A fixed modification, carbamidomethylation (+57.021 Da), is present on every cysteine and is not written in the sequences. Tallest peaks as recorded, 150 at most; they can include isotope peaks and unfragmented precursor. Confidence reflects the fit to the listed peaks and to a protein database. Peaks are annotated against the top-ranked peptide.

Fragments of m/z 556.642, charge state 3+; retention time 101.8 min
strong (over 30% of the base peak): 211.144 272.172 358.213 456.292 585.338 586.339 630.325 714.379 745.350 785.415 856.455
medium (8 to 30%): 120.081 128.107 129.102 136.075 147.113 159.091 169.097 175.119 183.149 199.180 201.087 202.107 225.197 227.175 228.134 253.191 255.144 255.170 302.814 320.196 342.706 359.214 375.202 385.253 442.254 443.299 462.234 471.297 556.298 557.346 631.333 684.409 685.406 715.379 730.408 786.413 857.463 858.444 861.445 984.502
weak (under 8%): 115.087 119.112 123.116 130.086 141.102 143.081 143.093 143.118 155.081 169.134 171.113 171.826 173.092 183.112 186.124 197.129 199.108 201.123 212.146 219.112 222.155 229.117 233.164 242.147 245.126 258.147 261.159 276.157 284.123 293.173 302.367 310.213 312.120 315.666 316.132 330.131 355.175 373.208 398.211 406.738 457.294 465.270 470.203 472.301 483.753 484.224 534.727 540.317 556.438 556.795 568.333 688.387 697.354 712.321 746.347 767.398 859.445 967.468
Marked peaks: y1 (175.119), y2 (272.172), y3 (385.253), y4 (456.292), y5(2+) (293.173), y6 (714.379), y7 (785.415), y8 (856.455), y9 (984.502), b2 (211.144), b3 (358.213), b4 (471.297), b5 (585.338), b6 (684.409), y2-17 (255.144), y6-17 (697.354), y7-18 (767.398), y9-18(2+) (483.753), a2 (183.149), a4 (443.299), a5 (557.346), int(AA-28) (115.087), int(AA) (143.081), int(AE-28) (173.092), int(AE) (201.087), int(AF) (219.112), int(LN) (228.134), int(FL-28) (233.164), int(FL) (261.159), int(AEE-18) (312.120), int(AEE) (330.131), int(FLN) (375.202), imm(F) (120.081), b2+i (212.146), b3+i (359.214), y4+i (457.294), b4+i (472.301), b5+i (586.339), y6+i (715.379), y7+i (786.413), y8+i (857.463)
Match: (+26.02)-LAFLNVQAAEEALPR
ID confidence: fairly confident, 85%
Alternatives: something unlisted - doubtful, 15%
PTMs: an acetaldehyde adduct on the N-terminus | Monoisotopic mass: 1666.9043 Da | Intensity explained: 55% | Bond coverage: 13 of 14 | Neutral mass: 1666.904 Da | Order taken from the database: L1-A2

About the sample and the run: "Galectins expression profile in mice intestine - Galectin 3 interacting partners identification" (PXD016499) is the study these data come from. The biological material was derived from Mus musculus. Recorded for this sample: strain: C57BL/6; material: jejunum enterocytes. Digestion of the proteins employed trypsin. Fragmentation = HCD.